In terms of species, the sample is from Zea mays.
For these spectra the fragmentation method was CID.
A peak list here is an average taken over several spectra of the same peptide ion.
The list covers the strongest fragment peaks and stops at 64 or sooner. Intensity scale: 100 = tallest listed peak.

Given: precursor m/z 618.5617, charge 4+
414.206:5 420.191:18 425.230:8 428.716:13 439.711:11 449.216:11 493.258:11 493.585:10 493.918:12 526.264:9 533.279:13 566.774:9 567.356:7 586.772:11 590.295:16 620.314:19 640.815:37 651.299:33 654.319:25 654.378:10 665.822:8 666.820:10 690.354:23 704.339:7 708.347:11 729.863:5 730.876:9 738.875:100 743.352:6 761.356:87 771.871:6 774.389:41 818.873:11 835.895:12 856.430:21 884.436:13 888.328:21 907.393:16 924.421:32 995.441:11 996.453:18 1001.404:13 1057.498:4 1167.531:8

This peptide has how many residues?
Peptide length = 23 residues.

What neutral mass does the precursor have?
Subtract 1.00728 from the m/z and multiply the result by 4: 2470.218 Da.

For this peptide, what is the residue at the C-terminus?
K = lysine.

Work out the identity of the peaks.
420.191 b4, 425.230 internal PVLD, 533.279 b5, 567.356 y5, 590.295 b6, 640.815 y11^2, 654.378 y6, 690.354 y12^2, 704.339 b7, 729.863 y13-H2O^2, 738.875 y13^2, 743.352 b8-H2O, 761.356 b8, 774.389 y14^2, 884.436 y16^2, 907.393 b9-NH3, 924.421 b9, 995.441 b10, 1167.531 y10

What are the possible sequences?
HPGQIGNGYAPVLDC(cam)HTSHIAVK
Assignment confidence: 0.99

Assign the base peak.
The signal at m/z 738.875 corresponds to y13^2, namely the last 13 residues (PVLDCHTSHIAVK), charge 2+.

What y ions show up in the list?
y5, y6, y10, y11, y12, y13, y14 and y16.

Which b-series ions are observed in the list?
b4, b5, b6, b7, b8, b9 and b10.

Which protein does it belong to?
Elongation factor 1-alpha (EF1A, Q41803), residues 337 to 359.